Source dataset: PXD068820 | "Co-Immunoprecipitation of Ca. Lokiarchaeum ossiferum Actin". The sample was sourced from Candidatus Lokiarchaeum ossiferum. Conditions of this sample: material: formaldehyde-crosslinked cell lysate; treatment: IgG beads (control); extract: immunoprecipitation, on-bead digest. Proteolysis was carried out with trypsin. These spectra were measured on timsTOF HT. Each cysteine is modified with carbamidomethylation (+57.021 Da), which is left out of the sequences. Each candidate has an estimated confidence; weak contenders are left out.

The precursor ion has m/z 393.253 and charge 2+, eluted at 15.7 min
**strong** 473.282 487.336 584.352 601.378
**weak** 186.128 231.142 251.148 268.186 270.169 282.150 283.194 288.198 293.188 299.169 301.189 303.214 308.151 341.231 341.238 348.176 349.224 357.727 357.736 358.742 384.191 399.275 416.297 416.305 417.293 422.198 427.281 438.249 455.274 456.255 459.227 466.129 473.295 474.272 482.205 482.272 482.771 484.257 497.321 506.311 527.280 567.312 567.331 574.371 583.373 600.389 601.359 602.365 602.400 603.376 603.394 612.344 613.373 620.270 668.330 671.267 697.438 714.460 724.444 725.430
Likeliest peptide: AINALRK
Confidence: 0.98
Alternative assignments: none in contention
PTMs: none
Chemical formula: C34H64N12O9
Monoisotopic mass: 784.4919 Da
Intensity explained: 63%
Backbone bonds with an ion: 5 of 6
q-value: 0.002
Species: Candidatus Lokiarchaeum
Precursor neutral mass: 784.491 Da
Annotated peaks: y5 at 601.378, y4 at 487.336, y5-NH3 at 584.352, internal-NALR at 455.274, y5 2+ at 301.189, y3 at 416.297, y6 at 714.460, b3 at 299.169, b3-NH3 at 282.150, y6-NH3 2+ at 349.224, y2 at 303.214, y6-NH3 at 697.438, y6 2+ at 357.736, internal-ALR at 341.231, y3-NH3 at 399.275